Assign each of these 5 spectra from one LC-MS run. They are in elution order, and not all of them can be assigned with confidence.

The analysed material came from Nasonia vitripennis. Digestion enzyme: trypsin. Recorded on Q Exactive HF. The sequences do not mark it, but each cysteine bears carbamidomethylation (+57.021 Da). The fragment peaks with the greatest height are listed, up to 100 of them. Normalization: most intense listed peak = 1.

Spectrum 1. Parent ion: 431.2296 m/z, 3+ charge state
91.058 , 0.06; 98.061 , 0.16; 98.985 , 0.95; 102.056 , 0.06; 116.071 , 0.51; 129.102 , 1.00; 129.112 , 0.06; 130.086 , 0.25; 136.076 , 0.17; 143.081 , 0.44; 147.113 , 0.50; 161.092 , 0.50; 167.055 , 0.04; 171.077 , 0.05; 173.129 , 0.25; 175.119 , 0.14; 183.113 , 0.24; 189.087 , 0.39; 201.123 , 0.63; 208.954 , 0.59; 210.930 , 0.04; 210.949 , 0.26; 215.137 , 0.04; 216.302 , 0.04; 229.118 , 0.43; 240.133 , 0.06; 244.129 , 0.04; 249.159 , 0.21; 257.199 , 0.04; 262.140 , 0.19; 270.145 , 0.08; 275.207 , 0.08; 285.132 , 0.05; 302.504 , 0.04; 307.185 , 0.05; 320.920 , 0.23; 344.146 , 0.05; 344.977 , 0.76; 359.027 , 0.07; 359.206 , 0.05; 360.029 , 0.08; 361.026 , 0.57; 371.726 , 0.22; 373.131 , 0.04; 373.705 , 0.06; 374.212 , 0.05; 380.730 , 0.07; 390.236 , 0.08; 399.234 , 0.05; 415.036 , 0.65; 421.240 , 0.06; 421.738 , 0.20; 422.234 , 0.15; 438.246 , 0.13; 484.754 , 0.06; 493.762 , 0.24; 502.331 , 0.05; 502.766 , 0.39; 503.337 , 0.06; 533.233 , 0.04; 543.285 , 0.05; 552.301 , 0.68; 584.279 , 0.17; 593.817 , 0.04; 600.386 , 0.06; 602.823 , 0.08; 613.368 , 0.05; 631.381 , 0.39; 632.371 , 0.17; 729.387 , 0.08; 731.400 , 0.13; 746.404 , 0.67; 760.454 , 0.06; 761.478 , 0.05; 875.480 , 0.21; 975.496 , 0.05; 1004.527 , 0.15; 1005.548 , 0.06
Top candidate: STVEDEKIKDK - 0.50; alternatively STVEDEKLKDK - 0.50
Ions assigned (first sequence):
immonium E	102.056
y1-H2O	129.102
y1-NH3	130.086
y1	147.113
a2	161.092
b2-H2O	171.077
b2	189.087
y2-H2O	244.129
y2	262.140
b3-H2O	270.145
VED internal	344.146
y6-H2O^2+	371.726
y6^2+	380.730
y3	390.236
y7^2+	438.246
y8-H2O^2+	493.762
y8^2+	502.766
y9^2+	552.301
y10-H2O^2+	593.817
y10^2+	602.823
y6	760.454
y7	875.480
y8	1004.527

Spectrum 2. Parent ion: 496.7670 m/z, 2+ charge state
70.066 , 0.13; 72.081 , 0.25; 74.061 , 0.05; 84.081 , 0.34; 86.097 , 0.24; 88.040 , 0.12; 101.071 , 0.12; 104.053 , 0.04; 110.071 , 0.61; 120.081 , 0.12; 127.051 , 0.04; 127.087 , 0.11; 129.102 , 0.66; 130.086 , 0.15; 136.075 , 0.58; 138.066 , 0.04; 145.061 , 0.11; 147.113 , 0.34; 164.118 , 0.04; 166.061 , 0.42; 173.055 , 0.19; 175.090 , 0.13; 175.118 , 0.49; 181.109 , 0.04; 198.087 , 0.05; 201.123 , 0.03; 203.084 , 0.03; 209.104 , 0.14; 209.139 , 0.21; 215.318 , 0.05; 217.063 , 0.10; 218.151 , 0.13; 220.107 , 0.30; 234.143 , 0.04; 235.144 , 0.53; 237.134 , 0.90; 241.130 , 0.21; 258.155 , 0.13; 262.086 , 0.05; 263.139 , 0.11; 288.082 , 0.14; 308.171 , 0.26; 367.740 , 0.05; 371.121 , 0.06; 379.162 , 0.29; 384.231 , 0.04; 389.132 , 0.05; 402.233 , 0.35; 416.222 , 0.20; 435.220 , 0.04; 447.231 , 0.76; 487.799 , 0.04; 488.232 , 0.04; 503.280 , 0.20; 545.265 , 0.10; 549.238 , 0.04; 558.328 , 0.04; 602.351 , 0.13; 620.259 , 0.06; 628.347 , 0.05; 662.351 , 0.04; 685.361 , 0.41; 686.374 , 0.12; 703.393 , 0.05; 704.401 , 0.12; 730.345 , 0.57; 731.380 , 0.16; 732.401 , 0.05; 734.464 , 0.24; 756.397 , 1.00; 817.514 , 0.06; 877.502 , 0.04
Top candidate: VHAGGPGLER - 0.99
Formula: C42H69N15O13
Precursor mass error: -0.5 ppm
Intensity explained: 37%
Ions assigned:
immonium P	70.066
immonium V	72.081
immonium L/I	86.097
immonium H	110.071
y1	175.118
a2	209.139
b2	237.134
b3	308.171
y9^2+	447.231
y7	685.361
y8	756.397

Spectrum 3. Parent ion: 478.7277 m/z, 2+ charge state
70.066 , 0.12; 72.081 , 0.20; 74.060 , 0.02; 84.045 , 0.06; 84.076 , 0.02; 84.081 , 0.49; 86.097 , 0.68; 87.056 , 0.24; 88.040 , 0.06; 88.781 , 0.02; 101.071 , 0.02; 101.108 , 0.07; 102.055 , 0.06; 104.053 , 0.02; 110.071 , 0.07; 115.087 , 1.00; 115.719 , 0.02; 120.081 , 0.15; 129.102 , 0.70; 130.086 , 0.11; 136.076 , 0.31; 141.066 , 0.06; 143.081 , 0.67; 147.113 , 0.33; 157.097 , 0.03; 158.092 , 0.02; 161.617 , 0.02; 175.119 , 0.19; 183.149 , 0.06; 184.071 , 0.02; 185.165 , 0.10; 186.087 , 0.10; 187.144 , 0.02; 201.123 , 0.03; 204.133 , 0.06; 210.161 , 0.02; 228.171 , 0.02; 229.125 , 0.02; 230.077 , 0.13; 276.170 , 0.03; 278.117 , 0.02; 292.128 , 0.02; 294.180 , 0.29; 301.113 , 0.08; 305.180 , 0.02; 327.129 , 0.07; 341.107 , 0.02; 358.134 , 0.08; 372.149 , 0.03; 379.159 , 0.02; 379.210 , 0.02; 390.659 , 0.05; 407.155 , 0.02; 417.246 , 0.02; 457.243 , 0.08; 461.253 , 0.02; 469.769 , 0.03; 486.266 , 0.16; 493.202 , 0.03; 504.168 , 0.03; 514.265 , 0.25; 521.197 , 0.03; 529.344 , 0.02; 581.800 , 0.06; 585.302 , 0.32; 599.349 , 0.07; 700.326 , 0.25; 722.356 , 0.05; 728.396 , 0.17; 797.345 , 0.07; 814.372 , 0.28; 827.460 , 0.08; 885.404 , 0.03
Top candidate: AANDAGYFK - 0.99
Formula: C43H61N11O14
Precursor mass error: +0.9 ppm
Intensity explained: 68%
Ions assigned:
immonium K-NH3	84.081
immonium N	87.056
immonium D	88.040
immonium K	101.108
a2	115.087
immonium F	120.081
y1-H2O	129.102
y1-NH3	130.086
immonium Y	136.076
b2	143.081
y1	147.113
AN-CO internal	158.092
AN internal	186.087
ND internal	230.077
y2-H2O	276.170
AGY internal	292.128
y2	294.180
AND internal	301.113
NDAG internal	358.134
b4	372.149
DAGY internal	407.155
y3	457.243
y4	514.265
y5	585.302
y6	700.326
y7-NH3	797.345
y7	814.372
y8	885.404
Probably mixed in: KVELPVDR, 2+, precursor 478.28. Ions: y1 175.119, b2 228.171, y4 486.266, y5 599.349, y6 728.396, y7 827.460

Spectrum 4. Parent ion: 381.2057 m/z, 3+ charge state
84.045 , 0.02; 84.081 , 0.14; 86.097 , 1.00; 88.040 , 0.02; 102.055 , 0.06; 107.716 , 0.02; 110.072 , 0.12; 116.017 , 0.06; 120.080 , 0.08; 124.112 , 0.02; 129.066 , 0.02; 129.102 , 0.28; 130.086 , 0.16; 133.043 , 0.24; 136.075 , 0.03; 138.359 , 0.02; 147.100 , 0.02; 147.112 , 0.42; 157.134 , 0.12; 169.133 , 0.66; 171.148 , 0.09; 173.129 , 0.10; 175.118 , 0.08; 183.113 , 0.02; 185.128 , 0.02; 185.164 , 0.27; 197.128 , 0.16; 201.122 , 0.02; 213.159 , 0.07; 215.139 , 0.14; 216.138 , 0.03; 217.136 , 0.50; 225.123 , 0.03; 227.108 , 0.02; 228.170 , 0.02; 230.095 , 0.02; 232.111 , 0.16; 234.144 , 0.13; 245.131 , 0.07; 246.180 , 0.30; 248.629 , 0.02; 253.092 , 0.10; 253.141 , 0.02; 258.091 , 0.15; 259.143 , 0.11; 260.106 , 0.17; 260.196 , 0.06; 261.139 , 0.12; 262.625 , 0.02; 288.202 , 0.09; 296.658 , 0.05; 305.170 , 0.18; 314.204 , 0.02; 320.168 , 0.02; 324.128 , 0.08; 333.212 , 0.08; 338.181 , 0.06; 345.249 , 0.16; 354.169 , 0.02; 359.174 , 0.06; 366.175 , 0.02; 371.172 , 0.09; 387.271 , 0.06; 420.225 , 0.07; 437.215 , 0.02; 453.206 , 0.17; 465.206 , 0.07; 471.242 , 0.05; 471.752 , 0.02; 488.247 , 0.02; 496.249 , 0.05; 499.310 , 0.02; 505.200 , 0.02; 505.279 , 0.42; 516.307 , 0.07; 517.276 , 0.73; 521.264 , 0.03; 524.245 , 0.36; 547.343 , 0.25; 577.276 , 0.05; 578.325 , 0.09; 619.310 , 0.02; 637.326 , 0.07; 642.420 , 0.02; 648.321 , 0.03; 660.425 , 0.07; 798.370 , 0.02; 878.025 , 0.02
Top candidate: SIHDALCVVK - 0.99
Formula: C49H84N14O15S
Precursor mass error: -0.8 ppm
Intensity explained: 44%
Ions assigned:
immonium K-NH3	84.081
immonium L/I	86.097
immonium D	88.040
immonium H	110.072
y1-H2O	129.102
y1-NH3	130.086
immonium C(cam)	133.043
y1	147.112
y3^2+	173.129
b2-H2O	183.113
b2	201.122
b4^2+	227.108
y2-H2O	228.170
y2	246.180
y4^2+	253.141
b5^2+	262.625
b3-H2O	320.168
HDA internal	324.128
b3	338.181
y3	345.249
CVV internal	359.174
IHD internal	366.175
IHDA internal	437.215
b4	453.206
y8^2+	471.242
y4-NH3	488.247
a5	496.249
y4	505.279
b5	524.245
b6-H2O	619.310
b6	637.326
Probably mixed in: VLTLVSK, 2+, precursor 380.25. Ions: b2 213.159, y2 234.144, b3 314.204, y3 333.212, y5 547.343, y6 660.425

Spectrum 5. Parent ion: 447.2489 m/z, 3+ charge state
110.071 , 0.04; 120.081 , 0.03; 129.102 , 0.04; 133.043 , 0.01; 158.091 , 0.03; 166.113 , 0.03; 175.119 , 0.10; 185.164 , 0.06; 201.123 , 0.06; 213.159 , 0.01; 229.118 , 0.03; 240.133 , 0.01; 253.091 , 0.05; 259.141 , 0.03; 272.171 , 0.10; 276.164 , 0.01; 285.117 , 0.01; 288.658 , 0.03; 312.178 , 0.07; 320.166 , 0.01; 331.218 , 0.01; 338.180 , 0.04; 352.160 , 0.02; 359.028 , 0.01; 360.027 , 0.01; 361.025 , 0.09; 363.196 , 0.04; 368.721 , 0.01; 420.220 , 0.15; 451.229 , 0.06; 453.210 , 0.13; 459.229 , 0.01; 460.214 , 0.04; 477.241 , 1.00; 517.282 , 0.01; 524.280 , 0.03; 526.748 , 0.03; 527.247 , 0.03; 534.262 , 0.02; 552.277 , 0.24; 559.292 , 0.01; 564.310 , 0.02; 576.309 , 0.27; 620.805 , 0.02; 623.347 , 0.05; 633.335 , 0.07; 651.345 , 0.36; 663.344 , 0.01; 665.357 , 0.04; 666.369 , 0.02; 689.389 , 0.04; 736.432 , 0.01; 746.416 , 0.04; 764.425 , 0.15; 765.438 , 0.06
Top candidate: SIHDVVLVGGSTR - 0.99
Formula: C57H98N18O19
Precursor mass error: -0.5 ppm
Intensity explained: 82%
Ions assigned:
immonium H	110.071
y1-NH3	158.091
y1	175.119
VL-CO internal	185.164
b2	201.123
VL internal	213.159
HD internal	253.091
y2-NH3	259.141
y2	276.164
y6^2+	288.658
b3-H2O	320.166
b3	338.180
HDV internal	352.160
y3	363.196
y4	420.220
HDVV internal	451.229
b4	453.210
y5-H2O	459.229
y5-NH3	460.214
y5	477.241
a5	524.280
b5-H2O	534.262
b5	552.277
y6	576.309
a6	623.347
b6-H2O	633.335
b6	651.345
y7	689.389
a7	736.432
b7-H2O	746.416
b7	764.425